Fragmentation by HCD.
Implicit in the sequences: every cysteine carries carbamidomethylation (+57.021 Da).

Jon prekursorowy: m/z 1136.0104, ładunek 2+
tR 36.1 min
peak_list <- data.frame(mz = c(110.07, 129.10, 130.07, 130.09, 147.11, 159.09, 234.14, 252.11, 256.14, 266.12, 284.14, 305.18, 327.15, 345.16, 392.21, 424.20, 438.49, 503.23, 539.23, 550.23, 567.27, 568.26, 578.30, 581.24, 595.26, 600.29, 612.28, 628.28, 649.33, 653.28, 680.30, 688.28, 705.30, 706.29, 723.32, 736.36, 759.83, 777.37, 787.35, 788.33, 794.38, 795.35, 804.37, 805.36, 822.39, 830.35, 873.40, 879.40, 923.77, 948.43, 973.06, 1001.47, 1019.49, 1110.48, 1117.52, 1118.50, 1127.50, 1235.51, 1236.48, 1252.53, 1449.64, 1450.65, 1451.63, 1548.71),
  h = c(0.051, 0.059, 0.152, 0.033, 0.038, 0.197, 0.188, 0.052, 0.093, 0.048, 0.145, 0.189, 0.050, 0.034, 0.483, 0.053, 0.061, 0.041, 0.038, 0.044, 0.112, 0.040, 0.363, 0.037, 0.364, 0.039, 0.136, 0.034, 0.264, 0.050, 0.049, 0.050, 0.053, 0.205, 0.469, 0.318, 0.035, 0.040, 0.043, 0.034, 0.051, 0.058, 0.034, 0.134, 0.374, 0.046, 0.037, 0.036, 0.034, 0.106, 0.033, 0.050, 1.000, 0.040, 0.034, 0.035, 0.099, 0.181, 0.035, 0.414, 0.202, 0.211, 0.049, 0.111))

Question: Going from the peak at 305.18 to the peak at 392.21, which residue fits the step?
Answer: The step is 87.03; serine (S) has residue mass 87.03 and matches it.

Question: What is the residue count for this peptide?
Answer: Residues: 22.

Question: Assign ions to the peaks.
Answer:
110.07	immonium H
129.10	y1-H2O
130.09	y1-NH3
147.11	y1
159.09	immonium W
234.14	y2
252.11	int(NH)
256.14	int(PW-CO)
266.12	int(HQ)
284.14	int(PW)
305.18	y3
327.15	int(WSA-H2O)
345.16	int(WSA)
392.21	y4
503.23	b11-H2O++
567.27	a6
578.30	y5
595.26	b6
649.33	y6
705.30	b7-H2O
706.29	b7-NH3
723.32	b7
736.36	y7
759.83	b15-NH3++
794.38	a8
804.37	b8-H2O
805.36	b8-NH3
822.39	b8
879.40	b9
948.43	b10-H2O
1001.47	y9-H2O
1019.49	y9
1127.50	p-NH3++
1235.51	b13-NH3
1252.53	b13
1449.64	y14
1450.65	y14 isotope
1548.71	y15

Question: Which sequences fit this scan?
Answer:
1. AASNNHQVGSGNDPWSAWSASK	99%

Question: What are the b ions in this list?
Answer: b6, b7, b8, b9 and b13.

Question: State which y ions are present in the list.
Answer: y1, y2, y3, y4, y5, y6, y7, y9, y14 and y15.

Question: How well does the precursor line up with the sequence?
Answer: The m/z should be 1136.0123 in theory, so the error is -1.7 ppm.

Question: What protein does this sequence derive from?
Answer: Sorting nexin-9 (SNX9, Q9Y5X1), residues 94 to 115.